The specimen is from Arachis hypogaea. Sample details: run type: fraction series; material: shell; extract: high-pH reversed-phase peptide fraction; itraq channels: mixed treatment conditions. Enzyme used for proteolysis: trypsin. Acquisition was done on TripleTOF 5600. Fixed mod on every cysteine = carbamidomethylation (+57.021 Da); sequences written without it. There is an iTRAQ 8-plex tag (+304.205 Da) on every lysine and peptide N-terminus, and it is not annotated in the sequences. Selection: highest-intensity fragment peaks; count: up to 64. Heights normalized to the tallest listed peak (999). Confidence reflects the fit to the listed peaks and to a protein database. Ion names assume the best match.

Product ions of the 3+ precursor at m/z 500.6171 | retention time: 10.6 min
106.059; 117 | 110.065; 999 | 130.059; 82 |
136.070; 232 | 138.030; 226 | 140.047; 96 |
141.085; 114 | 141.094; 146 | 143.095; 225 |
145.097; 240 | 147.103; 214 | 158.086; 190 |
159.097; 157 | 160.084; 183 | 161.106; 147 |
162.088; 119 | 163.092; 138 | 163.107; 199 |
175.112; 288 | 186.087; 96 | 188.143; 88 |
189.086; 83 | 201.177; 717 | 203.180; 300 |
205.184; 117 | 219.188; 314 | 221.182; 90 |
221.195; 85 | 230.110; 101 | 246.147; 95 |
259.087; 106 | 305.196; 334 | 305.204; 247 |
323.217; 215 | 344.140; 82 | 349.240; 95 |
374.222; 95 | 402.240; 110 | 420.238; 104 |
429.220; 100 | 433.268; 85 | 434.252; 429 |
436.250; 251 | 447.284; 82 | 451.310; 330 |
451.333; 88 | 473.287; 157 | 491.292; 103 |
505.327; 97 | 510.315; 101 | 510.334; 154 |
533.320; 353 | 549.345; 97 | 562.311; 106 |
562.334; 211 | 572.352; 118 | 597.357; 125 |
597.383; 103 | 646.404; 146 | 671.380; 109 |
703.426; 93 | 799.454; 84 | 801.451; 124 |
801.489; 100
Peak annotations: 402.24: y4; 473.29: y5; 572.35: y6; 801.45: y8; 491.29: b1; 562.33: b2; 671.38: a3
Best hit: WAHTQVAVGAR
Confidence: very likely, 90%
PTMs: only the fixed ones; Theoretical neutral mass: 1498.8311 Da; Matched intensity: 8%; Observed mass: 1498.829 Da; Order not fixed by the main ion series: T4-Q5, V8-R11